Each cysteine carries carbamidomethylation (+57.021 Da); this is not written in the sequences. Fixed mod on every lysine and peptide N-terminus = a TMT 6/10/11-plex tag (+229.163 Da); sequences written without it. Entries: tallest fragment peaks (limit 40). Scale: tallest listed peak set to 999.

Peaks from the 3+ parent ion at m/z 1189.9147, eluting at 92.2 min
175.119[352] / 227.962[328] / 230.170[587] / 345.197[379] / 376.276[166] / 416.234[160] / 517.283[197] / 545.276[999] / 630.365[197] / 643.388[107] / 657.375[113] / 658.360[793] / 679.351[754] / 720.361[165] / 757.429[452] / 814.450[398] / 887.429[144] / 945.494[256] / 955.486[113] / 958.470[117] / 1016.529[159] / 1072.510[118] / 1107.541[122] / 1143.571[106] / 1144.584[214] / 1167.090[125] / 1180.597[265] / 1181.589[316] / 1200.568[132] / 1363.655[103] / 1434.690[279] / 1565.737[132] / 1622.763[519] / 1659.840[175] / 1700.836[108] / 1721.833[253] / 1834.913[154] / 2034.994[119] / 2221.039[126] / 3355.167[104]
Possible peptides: {"QAIDDDANQTAQMTAAVLDWPQGTFCNK": "highly likely"}
PTMs: only the fixed ones
Calculated mass: 3566.7176 Da
Bond coverage: 8 of 27
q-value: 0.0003
Protein match: Electron transfer flavoprotein subunit beta (Etfb, Q8MR58)
Species: Drosophila melanogaster
Measured neutral mass: 3566.722 Da
Peak assignments: tag ion = 230.170, y1 = 376.276, b4 = 657.375, b6 = 887.429, y6 = 955.486, b7 = 958.470, b8 = 1072.510, y8 = 1180.597, b9 = 1200.568

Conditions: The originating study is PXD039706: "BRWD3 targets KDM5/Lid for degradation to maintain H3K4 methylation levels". The sample was obtained from Drosophila melanogaster. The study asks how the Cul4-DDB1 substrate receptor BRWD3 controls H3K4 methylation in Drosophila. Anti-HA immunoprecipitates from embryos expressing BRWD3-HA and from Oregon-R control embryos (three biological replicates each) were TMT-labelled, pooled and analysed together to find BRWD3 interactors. The sample: material: embryos; time: 18-24 h after egg laying; extract: anti-HA immunoprecipitation; mixed conditions: BRWD3-HA IP and Oregon-R control IP, 3 replicates each. Protease used: trypsin. Data were collected with HCD fragmentation on Orbitrap Fusion.